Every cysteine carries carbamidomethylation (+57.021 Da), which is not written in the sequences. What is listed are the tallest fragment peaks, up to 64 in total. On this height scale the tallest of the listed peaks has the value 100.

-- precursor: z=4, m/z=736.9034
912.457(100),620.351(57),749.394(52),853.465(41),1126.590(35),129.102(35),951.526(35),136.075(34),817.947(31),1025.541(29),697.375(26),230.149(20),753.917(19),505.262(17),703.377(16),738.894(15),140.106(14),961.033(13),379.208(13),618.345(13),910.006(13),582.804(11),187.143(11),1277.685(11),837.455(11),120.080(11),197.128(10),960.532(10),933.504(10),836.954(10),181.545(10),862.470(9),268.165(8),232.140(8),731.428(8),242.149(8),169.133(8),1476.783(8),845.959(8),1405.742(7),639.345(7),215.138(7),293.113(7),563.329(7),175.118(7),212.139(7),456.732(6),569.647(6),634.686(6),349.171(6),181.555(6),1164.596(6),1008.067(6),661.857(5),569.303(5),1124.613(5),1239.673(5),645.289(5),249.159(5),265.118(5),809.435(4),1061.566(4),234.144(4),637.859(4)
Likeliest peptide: TKPVTGNLRPEEALQALTIYEGK(prop)FGR
ID confidence: 90%
Mods: propionylation on K23
Formula: C132H214N36O40
Calculated monoisotopic mass: 2943.5818 Da
Mass error: +0.9 ppm
Bond coverage: 15 of 25
Organism: Homo sapiens
Stretches of unproven order: T1-K2, P3-E12
Assignments: {"120.080": "imm F", "136.075": "imm Y", "169.133": "internal PV-CO", "175.118": "y1", "187.143": "internal LT-CO", "197.128": "internal PV", "212.139": "b2-H2O", "215.138": "internal LT", "230.149": "b2", "232.140": "y2", "242.149": "internal LQ", "265.118": "internal YE-CO", "293.113": "internal YE", "379.208": "y3", "456.732": "y7++", "563.329": "y4", "620.351": "y5", "661.857": "b12++", "697.375": "b13++", "749.394": "y6", "753.917": "b14++", "809.435": "b15-NH3++", "817.947": "b15++", "853.465": "b16++", "910.006": "b17++", "912.457": "y7", "951.526": "b18-H2O++", "960.532": "b18++", "961.033": "b18++ isotope", "1008.067": "b19-H2O++", "1025.541": "y8", "1126.590": "y9", "1239.673": "y10"}

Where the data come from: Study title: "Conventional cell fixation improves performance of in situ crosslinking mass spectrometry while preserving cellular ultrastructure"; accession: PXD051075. Organisms in this study: Escherichia coli and Homo sapiens. Recorded for this sample: strain: A549; material: cells; treatment: no fixation; dose: 1 mM labeling reagent; time: 30 min labeling; medium: Ham's F-12K with 10% FBS. Digested with trypsin. Acquisition details: instrument Orbitrap Eclipse, fragmentation HCD.